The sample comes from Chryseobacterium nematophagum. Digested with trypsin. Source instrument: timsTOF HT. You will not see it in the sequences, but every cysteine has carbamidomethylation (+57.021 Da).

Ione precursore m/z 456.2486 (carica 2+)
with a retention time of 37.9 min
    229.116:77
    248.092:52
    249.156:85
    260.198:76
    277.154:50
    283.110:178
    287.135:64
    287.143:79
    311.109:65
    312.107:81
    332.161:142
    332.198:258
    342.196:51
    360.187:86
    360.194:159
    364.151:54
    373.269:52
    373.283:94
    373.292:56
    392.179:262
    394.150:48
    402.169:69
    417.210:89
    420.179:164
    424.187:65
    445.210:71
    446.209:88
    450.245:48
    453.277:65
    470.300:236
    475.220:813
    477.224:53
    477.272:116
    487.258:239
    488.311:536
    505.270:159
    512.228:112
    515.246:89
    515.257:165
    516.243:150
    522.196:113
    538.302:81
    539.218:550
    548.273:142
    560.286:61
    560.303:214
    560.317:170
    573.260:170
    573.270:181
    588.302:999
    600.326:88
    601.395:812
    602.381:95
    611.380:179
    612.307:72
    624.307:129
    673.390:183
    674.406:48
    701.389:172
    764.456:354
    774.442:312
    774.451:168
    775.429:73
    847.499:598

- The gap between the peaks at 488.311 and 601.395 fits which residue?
  Gap 113.084: leucine or isoleucine (L/I), residue mass 113.084.

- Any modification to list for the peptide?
  Yes. What should be reported: oxidation on M1.

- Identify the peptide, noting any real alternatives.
  M(ox)YIDILK
Match probability: 99%

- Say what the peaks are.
  260.198 is y2+ | 373.283 is y3+ | 488.311 is y4+ | 601.395 is y5+ | 764.456 is y6+ | 311.109 is b2+ | 424.187 is b3+ | 539.218 is b4+ | 470.300 is y4-H2O+ | 360.194 is b3-CH4SO+ | 475.220 is b4-CH4SO+ | 588.302 is b5-CH4SO+ | 701.389 is b6-CH4SO+ | 283.110 is a2+ | 505.270 is internal YIDI

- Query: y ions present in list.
  y2, y3, y4, y5 and y6.